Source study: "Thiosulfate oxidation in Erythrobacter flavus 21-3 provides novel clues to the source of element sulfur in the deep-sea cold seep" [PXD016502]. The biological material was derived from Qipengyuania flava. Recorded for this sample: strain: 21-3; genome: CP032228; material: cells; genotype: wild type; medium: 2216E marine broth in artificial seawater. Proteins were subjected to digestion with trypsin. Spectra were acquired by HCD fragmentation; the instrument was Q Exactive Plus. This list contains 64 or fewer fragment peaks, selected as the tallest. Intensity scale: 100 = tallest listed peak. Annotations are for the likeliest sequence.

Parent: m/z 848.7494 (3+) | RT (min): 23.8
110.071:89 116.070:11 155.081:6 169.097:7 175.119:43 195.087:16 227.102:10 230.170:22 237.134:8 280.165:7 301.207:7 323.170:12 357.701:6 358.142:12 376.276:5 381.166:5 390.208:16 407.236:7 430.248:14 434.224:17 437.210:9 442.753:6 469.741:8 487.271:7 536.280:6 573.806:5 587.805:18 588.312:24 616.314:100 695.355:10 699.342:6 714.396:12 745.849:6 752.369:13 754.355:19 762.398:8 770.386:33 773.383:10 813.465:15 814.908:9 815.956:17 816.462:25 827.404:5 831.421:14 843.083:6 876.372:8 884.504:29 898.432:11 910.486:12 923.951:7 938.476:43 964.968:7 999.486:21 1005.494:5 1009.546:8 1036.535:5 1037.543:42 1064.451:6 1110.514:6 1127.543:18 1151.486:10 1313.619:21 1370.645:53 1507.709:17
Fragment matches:
ion	m/z
b4	616.314
imm. H	110.071
y11	1370.645
y1	175.119
b8	938.476
b9	1037.543
b6	770.386
b10^2+ 13C	588.312
cleaved tag	230.170
y8	999.486
y10	1313.619
y12^2+	754.355
y9	1127.543
b10^2+	587.805
y12	1507.709
int HG	195.087
b2	430.248
b6-H2O	752.369
a8	910.486
int PGPA	323.170
y7	898.432
b13^2+	773.383
int EP	227.102
b5-H2O	695.355
b14-H2O^2+	814.908
y3	437.210
int VH	237.134
a9	1009.546
b1	301.207
y17^2+	964.968
int PA	169.097
b3	487.271
y5	699.342
y9-NH3	1110.514
y4	536.280
y12-NH3^2+	745.849
p-NH3^3+	843.083
int PG	155.081
int HGW	381.166
y6	827.404
Top hit: [+229.1629]-AEGEPGPAVHGWQTAQYVFDR
Reliability: confident
Molecular formula: C112[13C]4H167N30[15N]O34
Theoretical neutral mass: 2543.2396 Da
Error: -5.2 ppm
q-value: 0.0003
Observed mass: 2543.226 Da